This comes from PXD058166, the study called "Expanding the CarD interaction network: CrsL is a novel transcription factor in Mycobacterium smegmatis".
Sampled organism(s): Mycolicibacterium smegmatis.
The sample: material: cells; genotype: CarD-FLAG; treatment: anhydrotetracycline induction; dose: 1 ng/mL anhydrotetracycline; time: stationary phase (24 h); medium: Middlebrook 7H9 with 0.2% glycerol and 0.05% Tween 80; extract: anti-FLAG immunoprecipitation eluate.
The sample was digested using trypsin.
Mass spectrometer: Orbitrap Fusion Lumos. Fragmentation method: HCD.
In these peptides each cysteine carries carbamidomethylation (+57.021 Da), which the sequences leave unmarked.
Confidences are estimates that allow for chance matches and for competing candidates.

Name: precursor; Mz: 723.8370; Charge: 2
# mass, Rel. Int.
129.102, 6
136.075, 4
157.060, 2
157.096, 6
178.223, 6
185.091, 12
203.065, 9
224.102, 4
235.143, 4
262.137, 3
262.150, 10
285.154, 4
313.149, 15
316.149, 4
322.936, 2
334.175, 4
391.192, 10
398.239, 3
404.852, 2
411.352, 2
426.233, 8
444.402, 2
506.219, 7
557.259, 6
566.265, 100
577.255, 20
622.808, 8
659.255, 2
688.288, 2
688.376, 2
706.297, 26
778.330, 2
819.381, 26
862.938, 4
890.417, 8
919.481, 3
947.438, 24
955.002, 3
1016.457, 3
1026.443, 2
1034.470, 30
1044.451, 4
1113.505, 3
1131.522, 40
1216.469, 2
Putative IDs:
  SDIPSGALEADESR - 0.99
Chemical formula: C58H95N17O26
Fragment ions:
y2	262.150
y3	391.192
y4	506.219
y5	577.255
y6	706.297
y7	819.381
y8	890.417
y9	947.438
y10	1034.470
y11	1131.522
y11^2	566.265
y12^2	622.808
b2	203.065
b3	316.149
b6	557.259
y6-H2O	688.288
y10-H2O	1016.457
y11-H2O	1113.505
internal PS-CO	157.096
internal PS	185.091
internal PSGA	313.149
internal PSGAL	426.233